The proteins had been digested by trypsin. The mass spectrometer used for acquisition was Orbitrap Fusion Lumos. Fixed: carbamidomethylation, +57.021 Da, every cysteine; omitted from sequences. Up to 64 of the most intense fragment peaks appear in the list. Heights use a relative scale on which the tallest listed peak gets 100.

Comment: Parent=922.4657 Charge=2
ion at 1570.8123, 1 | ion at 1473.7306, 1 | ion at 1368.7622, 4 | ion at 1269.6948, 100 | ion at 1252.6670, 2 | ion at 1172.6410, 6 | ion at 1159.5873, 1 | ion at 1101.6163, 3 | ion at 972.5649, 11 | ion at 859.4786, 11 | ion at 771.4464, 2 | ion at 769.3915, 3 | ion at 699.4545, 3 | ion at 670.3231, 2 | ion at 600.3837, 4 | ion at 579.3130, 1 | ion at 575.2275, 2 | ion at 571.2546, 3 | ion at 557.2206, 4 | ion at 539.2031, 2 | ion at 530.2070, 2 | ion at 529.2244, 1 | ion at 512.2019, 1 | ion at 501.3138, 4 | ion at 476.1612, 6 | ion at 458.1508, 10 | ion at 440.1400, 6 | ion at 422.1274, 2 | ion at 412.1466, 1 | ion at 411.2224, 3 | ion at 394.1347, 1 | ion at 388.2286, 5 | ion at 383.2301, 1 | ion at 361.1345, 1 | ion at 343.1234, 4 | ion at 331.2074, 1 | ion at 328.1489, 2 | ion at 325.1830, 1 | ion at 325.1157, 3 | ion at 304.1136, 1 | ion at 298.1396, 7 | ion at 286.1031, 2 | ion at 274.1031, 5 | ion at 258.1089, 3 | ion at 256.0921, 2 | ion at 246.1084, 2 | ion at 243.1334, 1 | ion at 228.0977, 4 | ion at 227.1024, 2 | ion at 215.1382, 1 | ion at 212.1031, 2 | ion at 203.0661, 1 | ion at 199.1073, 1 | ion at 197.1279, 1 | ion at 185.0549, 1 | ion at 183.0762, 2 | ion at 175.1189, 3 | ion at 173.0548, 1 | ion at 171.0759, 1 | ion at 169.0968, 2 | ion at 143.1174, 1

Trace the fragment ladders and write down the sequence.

Taking the precursor at m/z 922.4657 with its charge of 2+, we get a neutral mass of 1842.917 Da.

y ladder as read from the C-terminus, with water plus a proton (19.018) as the base:
y1 175.1189: +156.1011 = R
y? 331.2074: +156.0885 = possibly R, or G + V (order not shown)
y? 388.2286: +57.0212 = G
y? 501.3138: +113.0852 = L/I
y? 600.3837: +99.0699 = V
y? 699.4545: +99.0708 = V
y? 859.4786: +160.0241 = C(+57.02)
y? 972.5649: +113.0863 = L/I
y? 1101.6163: +129.0514 = E
y? 1172.6410: +71.0247 = A
y? 1269.6948: +97.0538 = P
y? 1368.7622: +99.0674 = V
y? 1570.8123: +202.0501 = possibly D + S (order not shown)
What remains between the final y ion and the whole peptide (MH+)? 273.11 = possibly C(+57.02) + L/I, or S + W (order not shown)

b ladder as read from the N-terminus, with a proton (1.007) as the base:
b2 173.0548: +172.0475 = possibly D + G (order not shown)
b3 274.1031: +101.0483 = T
b4 361.1345: +87.0314 = S
b5 476.1612: +115.0267 = D
b6 575.2275: +99.0663 = V

The steps fix [172.0475]TSDVPAELCVVLG[156.0885]R, where a mass stands for residues that they leave open. Mass does not tell L from I, so L stands for either.

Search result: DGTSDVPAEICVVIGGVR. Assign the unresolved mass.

The gap of 172.0475 is DG, calculated 172.048.
The gap of 156.0885 is GV, calculated 156.090.
Whole peptide: calculated 1842.915 Da, measured 1842.917.

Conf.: almost certain, 99%
Peaks accounted for: {"169.0968": "int. PA", "173.0548": "b2", "175.1189": "y1", "185.0549": "int. SD-H2O", "197.1279": "int. VP", "203.0661": "int. SD", "215.1382": "int. EI-CO", "243.1334": "int. EI", "246.1084": "a3", "256.0921": "b3-H2O", "274.1031": "b3", "286.1031": "int. TSD-H2O", "298.1396": "int. PAE", "304.1136": "int. TSD", "331.2074": "y3", "343.1234": "b4-H2O", "361.1345": "b4", "388.2286": "y4", "411.2224": "int. PAEI", "458.1508": "b5-H2O", "476.1612": "b5", "501.3138": "y5", "557.2206": "b6-H2O", "571.2546": "int. PAEIC", "575.2275": "b6", "600.3837": "y6", "670.3231": "int. PAEICV", "699.4545": "y7", "859.4786": "y8", "972.5649": "y9", "1101.6163": "y10", "1172.6410": "y11", "1252.6670": "y12-NH3", "1269.6948": "y12", "1368.7622": "y13", "1570.8123": "y15"}